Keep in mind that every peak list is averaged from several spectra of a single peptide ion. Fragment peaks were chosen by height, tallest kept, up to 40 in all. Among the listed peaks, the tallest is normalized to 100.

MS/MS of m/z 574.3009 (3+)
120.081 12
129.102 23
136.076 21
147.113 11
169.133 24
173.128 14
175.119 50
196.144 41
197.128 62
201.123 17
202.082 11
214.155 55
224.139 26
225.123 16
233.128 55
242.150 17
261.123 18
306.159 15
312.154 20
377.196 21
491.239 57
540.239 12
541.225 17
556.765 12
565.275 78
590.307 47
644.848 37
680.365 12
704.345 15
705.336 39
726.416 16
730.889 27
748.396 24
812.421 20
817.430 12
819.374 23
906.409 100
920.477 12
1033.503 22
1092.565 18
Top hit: PYTAPVTATAPVAASGPK, carrying a sodium ion in place of a proton (+21.982 Da) at an undetermined site (confidence 0.90)
Annotated peaks:
136.076 → Imm-Y
233.128 → a2
242.150 → int VAA
261.123 → b2
644.848 → y14++
680.365 → y15++
730.889 → y16++
748.396 → y8
812.421 → y17++
920.477 → y10
1092.565 → y12

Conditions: Organism: Escherichia coli. The experiment used HCD for fragmentation.